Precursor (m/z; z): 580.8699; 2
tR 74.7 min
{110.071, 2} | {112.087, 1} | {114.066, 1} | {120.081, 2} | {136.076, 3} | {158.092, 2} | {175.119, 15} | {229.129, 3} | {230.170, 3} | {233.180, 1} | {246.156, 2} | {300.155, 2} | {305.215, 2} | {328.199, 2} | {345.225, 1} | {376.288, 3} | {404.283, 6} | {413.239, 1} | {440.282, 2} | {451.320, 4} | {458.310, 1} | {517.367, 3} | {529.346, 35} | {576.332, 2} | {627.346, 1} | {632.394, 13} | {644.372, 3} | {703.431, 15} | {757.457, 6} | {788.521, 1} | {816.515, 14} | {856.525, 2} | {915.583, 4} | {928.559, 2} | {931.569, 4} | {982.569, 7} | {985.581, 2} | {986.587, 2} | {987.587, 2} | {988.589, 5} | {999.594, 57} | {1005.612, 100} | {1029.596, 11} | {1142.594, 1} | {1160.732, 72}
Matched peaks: 175.119: y(1) +R, 246.156: y(2) +A, 345.225: y(3) +V, 458.310: y(4) +L, 529.346: y(5) +A, 644.372: y(6) +D, 757.457: y(7) +L, 404.283: b(1) +[+304.2071]-V, 517.367: b(2) +L, 632.394: b(3) +D, 703.431: b(4) +A, 816.515: b(5) +L, 915.583: b(6) +V, 158.092: y(1)-NH3, 229.129: y(2)-NH3, 328.199: y(3)-NH3, 627.346: y(6)-NH3, 376.288: a(1), 788.521: a(5), 1160.732: parent, 300.155: internal-LDA, 413.239: internal-LDAL, 112.087: Imm-R-NH3, 305.215: whole tag
Putative IDs:
1. [+304.2071]-VLDALVAR [very high]
PTMs: a TMTpro tag on the N-terminus | Calculated monoisotopic mass: 1159.7249 Da | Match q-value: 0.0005 | Observed mass: 1159.725 Da | Order not fixed by the main ion series: none

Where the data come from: The sample originates from Rattus norvegicus. Sample conditions: material: hippocampus; time: young adult (8 weeks old at start); tmt mix: ethanol gavage and water gavage rats; fraction: 13. The proteins underwent trypsin digestion. The peptides were measured on Q Exactive HF.